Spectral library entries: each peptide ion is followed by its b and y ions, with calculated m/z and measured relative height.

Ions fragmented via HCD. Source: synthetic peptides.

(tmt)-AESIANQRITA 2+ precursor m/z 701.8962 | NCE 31
430.250 10 b2
550.307 30 b8++
630.366 10 b4
657.372 10 b10++
701.403 90 b5
702.389 999 y6
773.426 10 y7
973.543 20 y9
1102.585 10 y10

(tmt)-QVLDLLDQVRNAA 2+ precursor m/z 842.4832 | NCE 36
358.229 749 b1
431.236 110 y4
457.297 400 b2
570.381 270 b3
658.363 999 y6
685.408 909 b4
705.419 150 b10++
797.959 130 b12++
798.492 400 b5
886.474 120 y8
911.576 180 b6
999.558 569 y9
1026.603 579 b7
1114.585 190 y10
1227.669 240 y11
1326.738 260 y12

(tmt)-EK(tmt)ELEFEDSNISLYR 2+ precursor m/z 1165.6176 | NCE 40
175.119 450 y1
338.182 160 y2
359.213 180 b1
451.266 50 y3
538.298 120 y4
651.382 70 y5
682.379 100 b7++
716.471 120 b2
739.893 360 b8++
765.425 80 y6
783.409 170 b9++
840.430 250 b10++
845.513 310 b3
852.457 999 y7
896.972 50 b11++
958.597 100 b4
967.484 150 y8
986.515 70 y14++
1078.562 40 b14++
1087.640 200 b5
1096.527 50 y9
1234.708 60 b6
1243.595 130 y10
1372.638 60 y11
1478.778 130 b8
1485.722 70 y12

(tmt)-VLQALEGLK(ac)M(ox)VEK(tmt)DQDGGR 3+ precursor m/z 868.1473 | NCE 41
175.119 170 y1
232.140 40 y2
289.162 999 y3
329.239 649 b1
404.189 50 y4
442.323 330 b2
502.770 90 y7++
532.247 410 y5
567.291 30 y8++
570.381 410 b3
616.825 50 y9++
641.418 460 b4
647.274 80 y6
754.502 200 b5
883.545 170 b6
940.567 210 b7
1053.651 90 b8
1133.575 30 y8
1223.756 30 b9
1232.643 30 y9

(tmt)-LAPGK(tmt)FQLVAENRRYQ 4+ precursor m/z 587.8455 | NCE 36
343.254 250 b1
368.696 666 y5++
414.291 416 b2
463.315 916 b5++
536.850 500 b6++
600.879 999 b7++
645.697 333 y14+++
657.421 666 b8++
669.376 416 y15+++
706.955 166 b9++
742.474 83 b10++
806.995 166 b11++

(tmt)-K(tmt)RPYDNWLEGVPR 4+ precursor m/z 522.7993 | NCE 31
136.589 20 y2++
175.119 100 y1
272.172 210 y2
335.698 20 y6++
371.240 30 y3
373.562 470 b5+++
411.577 200 b6+++
428.262 549 y4
473.603 430 b7+++
511.298 210 b8+++
554.312 240 b9+++
557.304 999 y5
559.840 120 b5++
573.319 50 b10+++
606.342 20 b11+++
616.861 589 b6++
670.388 250 y6
709.901 699 b7++
766.443 140 b8++
830.964 20 b9++
856.468 30 y7
859.475 80 b10++
970.510 120 y8

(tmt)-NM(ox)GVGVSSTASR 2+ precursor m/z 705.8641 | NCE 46
175.119 999 y1
262.151 155 y2
333.188 340 y3
344.213 844 b1
434.236 258 y4
491.249 41 b2
521.268 319 y5
548.270 165 b3
608.300 206 y6
647.338 155 b4
704.360 268 b5
707.368 82 y7
764.390 371 y8
803.428 62 b6
863.458 144 y9
890.460 51 b7
920.480 536 y10
977.492 62 b8

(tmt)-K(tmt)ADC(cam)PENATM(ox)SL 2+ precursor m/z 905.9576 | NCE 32
132.102 10 y1
219.134 60 y2
366.169 180 y3
467.217 60 y4
538.254 20 y5
580.313 260 b6++
587.428 140 b1
637.334 629 b7++
652.297 30 y6
658.465 80 b2
672.853 899 b8++
723.377 999 b9++
773.492 739 b3
796.894 390 b10++
840.410 270 b11++
878.392 70 y8
933.523 190 b4
1038.423 70 y9
1159.618 140 b6
1273.661 140 b7
1344.698 110 b8
1445.746 50 b9

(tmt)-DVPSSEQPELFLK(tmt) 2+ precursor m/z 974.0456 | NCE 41
345.197 999 b1
376.276 250 y1
444.266 300 b2
489.360 140 y2
541.318 30 b3
628.350 50 b4
636.428 110 y3
715.382 50 b5
749.512 60 y4
844.425 80 b6
878.555 10 y5
972.484 80 b7
975.608 110 y6
1198.579 30 b9

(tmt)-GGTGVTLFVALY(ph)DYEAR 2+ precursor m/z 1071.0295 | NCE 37
175.119 569 y1
246.156 629 y2
287.192 150 b1
344.213 130 b2
375.199 70 y3
445.261 190 b3
502.282 370 b4
538.262 999 y4
601.351 420 b5
653.289 80 y5
702.398 450 b6
815.482 500 b7
896.319 50 y6
962.551 519 b8
1009.403 60 y7
1061.619 300 b9
1080.440 290 y8
1132.656 250 b10
1179.508 100 y9
1245.740 60 b11
1326.577 160 y10
1439.661 90 y11
1540.708 120 y12
1696.798 40 y14